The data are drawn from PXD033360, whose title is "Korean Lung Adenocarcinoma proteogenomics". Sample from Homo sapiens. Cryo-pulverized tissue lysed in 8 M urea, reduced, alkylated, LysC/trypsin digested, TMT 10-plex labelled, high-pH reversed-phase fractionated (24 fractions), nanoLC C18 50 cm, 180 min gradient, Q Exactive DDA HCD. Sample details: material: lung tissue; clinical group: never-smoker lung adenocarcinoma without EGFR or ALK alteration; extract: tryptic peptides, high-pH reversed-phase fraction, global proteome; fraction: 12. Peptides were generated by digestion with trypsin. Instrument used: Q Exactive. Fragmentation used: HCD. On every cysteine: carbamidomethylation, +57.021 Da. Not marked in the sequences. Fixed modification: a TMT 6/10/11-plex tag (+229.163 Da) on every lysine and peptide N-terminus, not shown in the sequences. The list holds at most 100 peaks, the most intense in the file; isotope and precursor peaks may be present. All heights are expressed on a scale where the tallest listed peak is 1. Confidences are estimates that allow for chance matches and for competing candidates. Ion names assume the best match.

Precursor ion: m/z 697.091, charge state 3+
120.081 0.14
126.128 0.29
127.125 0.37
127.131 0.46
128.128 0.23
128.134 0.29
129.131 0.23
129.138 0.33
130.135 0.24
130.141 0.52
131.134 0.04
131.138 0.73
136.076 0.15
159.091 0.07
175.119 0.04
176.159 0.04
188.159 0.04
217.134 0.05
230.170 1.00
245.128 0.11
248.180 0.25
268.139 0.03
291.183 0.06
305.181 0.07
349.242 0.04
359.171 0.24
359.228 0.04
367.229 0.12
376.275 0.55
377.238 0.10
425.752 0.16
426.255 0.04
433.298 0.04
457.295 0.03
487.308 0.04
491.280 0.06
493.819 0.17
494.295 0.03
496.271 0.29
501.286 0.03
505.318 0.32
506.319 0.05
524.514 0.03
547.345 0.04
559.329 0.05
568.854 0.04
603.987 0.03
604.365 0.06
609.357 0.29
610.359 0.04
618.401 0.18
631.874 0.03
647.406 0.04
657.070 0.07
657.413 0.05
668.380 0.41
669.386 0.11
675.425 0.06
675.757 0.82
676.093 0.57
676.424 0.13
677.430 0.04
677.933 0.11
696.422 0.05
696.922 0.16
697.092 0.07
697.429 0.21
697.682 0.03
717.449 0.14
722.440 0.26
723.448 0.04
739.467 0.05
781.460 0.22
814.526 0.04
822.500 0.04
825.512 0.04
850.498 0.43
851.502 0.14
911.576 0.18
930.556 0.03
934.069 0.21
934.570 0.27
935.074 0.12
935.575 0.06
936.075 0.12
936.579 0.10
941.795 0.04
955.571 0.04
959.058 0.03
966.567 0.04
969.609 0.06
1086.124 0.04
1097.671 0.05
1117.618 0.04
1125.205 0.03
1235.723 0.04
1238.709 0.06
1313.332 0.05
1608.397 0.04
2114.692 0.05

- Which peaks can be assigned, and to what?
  {"376.275": "y1 +K", "505.318": "y2 +E", "618.401": "y3 +L", "377.238": "b1 +F", "491.280": "b2 +N", "604.365": "b3 +L", "717.449": "b4 +I", "493.819": "b6++ +LR", "487.308": "y2-H2O", "814.526": "y5-CH4SO", "911.576": "y6-CH4SO", "969.609": "b6-NH3", "1097.671": "b7-NH3", "349.242": "a1", "675.757": "precursor-CH4SO+++", "697.092": "precursor+++", "120.081": "imm(F)", "230.170": "tag ion", "126.128": "tag reporter", "127.125": "tag reporter", "127.131": "tag reporter", "128.128": "tag reporter", "128.134": "tag reporter", "129.131": "tag reporter", "129.138": "tag reporter", "130.135": "tag reporter", "130.141": "tag reporter", "131.134": "tag reporter", "131.138": "tag reporter", "506.319": "y2 isotope", "676.093": "precursor-CH4SO+++ isotope", "676.424": "precursor-CH4SO+++ 2nd isotope"}

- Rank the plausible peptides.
  FNLILRQPM[Oxidation]ILEK (0.99)

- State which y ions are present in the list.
  y1, y2 and y3.

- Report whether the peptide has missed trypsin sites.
  Missed cleavage count: 1; located after R6.

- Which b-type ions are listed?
  b1, b2, b3, b4 and b6.